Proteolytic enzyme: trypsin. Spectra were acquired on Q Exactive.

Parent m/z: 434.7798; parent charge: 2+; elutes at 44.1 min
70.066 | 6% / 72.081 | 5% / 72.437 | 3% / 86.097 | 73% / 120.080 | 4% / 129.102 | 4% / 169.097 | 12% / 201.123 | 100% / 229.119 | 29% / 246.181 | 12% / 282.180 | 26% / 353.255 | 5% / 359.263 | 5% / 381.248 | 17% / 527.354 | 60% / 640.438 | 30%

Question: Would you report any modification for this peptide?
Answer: None.

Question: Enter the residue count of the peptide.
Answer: It has 8 residues.

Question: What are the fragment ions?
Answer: [(246.181, "y2"), (359.263, "y3"), (527.354, "y5"), (640.438, "y6"), (229.119, "b2"), (129.102, "y1-H2O"), (201.123, "a2"), (169.097, "internal-PA"), (282.180, "internal-IPA"), (381.248, "internal-PALV"), (70.066, "Imm-P"), (72.081, "Imm-V"), (86.097, "Imm-L/I")]

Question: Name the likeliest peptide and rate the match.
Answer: DIIPALVK (prob. 99%)

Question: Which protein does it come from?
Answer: Glucose-1-phosphate adenylyltransferase (glgC, A0A9R0NYI8), residues 228 to 235.

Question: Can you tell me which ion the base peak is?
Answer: It is a2 at m/z 201.123: the first 2 residues (DI), charge 1+, minus CO.